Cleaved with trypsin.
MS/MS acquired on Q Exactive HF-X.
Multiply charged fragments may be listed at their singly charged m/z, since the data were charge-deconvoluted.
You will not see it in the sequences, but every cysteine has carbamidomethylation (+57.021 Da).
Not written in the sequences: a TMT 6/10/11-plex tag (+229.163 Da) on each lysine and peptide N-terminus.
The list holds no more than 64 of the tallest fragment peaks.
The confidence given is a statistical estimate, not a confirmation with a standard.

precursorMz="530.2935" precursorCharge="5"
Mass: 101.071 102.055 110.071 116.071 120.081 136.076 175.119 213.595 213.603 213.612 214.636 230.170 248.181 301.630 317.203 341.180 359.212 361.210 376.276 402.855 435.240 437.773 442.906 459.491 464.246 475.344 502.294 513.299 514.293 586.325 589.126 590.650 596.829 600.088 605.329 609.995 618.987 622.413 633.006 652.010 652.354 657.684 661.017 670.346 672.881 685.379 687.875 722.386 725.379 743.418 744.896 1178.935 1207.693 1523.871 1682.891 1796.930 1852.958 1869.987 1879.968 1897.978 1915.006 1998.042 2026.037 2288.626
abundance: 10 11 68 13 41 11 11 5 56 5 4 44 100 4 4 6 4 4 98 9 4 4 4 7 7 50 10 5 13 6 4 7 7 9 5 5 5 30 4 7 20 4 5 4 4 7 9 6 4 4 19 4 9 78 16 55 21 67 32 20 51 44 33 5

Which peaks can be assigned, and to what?
101.07 is immonium Q, 102.06 is immonium E, 110.07 is immonium H, 120.08 is immonium F, 230.17 is whole tag, 359.21 is b1, 376.28 is y1, 437.77 is b4++, 442.91 is b8+++, 475.34 is y2, 502.29 is b5++, 622.41 is y3, 1682.89 is b11, 1796.93 is b12, 1869.99 is a13, 1879.97 is b13-H2O, 1897.98 is b13, 1998.04 is a14, 2026.04 is b14

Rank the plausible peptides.
EGTKEAHDRAENTQFVK, probability 0.99

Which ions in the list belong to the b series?
b1, b4, b5, b8, b11, b12, b13 and b14.

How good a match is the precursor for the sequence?
A theoretical m/z of 530.2940 puts the error at -0.9 ppm.

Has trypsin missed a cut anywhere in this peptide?
2 missed, following K4 and R9.

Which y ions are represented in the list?
y1, y2 and y3.